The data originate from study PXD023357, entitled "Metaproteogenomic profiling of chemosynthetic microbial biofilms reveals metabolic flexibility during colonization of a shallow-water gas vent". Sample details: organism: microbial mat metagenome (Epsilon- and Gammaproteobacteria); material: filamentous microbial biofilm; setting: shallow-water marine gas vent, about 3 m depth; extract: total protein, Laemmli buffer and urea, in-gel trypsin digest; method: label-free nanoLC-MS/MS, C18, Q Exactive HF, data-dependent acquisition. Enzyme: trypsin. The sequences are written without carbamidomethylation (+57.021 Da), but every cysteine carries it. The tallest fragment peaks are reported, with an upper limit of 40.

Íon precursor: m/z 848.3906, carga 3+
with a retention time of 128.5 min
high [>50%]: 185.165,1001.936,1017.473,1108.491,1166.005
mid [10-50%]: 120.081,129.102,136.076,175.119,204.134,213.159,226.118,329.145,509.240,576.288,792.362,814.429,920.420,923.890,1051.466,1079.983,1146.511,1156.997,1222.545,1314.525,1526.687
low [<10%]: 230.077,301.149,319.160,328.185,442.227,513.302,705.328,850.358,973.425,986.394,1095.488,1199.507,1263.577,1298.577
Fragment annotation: none
Likeliest peptide: unidentified
Measured neutral mass: 2542.150 Da